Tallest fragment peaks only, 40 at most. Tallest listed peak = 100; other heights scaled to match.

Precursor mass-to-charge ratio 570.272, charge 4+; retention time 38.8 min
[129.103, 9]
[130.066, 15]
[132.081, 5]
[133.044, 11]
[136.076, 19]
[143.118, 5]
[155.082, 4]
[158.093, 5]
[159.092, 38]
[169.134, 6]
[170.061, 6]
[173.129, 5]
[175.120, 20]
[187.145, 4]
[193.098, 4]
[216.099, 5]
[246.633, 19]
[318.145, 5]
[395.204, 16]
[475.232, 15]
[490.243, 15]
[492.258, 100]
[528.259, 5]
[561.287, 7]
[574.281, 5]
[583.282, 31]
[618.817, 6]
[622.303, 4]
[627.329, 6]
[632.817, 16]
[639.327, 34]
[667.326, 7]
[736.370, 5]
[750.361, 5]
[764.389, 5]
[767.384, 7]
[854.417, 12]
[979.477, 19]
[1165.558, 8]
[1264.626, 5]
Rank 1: VGSFHVHSGAWVC[+57.0215]SQFPGYR (prob. 99%)
PTMs: carbamidomethylation on C13; Intensity explained: 85%; Bonds covered: 12 of 19; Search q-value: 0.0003; Protein: Beta-crystallin A4 (CRYBA4, P53673); Position in protein: 139-158; Taxon: Homo sapiens; Neutral mass: 2277.059 Da
Peak identities:
129.103  a2+
133.044  immonium C(cam)
136.076  immonium Y
155.082  int(PG)
158.093  y1-NH3+
159.092  immonium W
175.120  y1+
216.099  int(SQ)
246.633  y4++
318.145  int(PGY)
395.204  y3+
475.232  y4-NH3+
490.243  b10++
492.258  y4+
528.259  b5+
574.281  b11-H2O++
583.282  b11++
622.303  y5-NH3+
627.329  b6+
632.817  b12++
639.327  y5+
750.361  y6-NH3+
764.389  b7+
767.384  y6+
854.417  y7+
979.477  b10+
1165.558  b11+
1264.626  b12+

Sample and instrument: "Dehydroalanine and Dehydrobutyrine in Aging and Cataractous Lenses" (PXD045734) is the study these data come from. This sample is of Homo sapiens origin. Sample conditions: material: lens fiber cells; extract: urea-insoluble fraction; lens region: inner nucleus. The enzyme used for digestion was trypsin. Tandem mass spectra were obtained on Q Exactive by means of HCD fragmentation.